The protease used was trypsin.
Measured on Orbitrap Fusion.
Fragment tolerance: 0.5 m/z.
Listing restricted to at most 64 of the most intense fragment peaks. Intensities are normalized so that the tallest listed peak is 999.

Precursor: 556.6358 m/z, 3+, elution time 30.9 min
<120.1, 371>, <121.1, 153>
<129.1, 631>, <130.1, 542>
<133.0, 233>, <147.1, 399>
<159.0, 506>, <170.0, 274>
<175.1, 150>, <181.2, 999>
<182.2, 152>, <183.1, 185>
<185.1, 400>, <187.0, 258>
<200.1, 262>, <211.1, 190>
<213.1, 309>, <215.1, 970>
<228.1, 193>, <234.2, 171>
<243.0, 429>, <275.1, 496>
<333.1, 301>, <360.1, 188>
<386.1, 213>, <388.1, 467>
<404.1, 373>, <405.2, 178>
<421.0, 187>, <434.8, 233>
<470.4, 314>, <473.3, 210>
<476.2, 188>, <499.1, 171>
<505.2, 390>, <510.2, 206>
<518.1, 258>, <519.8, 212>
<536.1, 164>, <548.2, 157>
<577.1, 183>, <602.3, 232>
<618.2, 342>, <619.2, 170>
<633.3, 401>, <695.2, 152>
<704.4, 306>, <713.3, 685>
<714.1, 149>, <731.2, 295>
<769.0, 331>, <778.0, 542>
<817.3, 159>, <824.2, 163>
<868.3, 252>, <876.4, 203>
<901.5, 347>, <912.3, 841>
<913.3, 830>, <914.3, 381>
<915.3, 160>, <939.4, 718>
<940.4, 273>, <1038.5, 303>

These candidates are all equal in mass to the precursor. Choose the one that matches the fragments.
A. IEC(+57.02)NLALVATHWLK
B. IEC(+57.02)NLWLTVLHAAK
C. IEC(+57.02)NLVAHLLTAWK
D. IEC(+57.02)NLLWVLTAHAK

C fits best. b and y ions with a match: 9 for A, 8 for B, 16 for C and 8 for D.

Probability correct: 99%
Marked peaks: 129.1 [y1-18] | 147.1 [y1] | 159.0 [immonium W] | 243.0 [b2] | 333.1 [y2] | 386.1 [y3-18] | 404.1 [y3] | 434.8 [y7^2+] | 470.4 [y8^2+] | 499.1 [b4-18] | 505.2 [y4] | 519.8 [y9^2+] | 618.2 [y5] | 619.2 [y5 isotope] | 633.3 [y11^2+ or b11^2+] | 713.3 [y12^2+] | 731.2 [y6] | 778.0 [y13^2+] | 868.3 [y7] | 939.4 [y8] | 940.4 [y8 isotope] | 1038.5 [y9]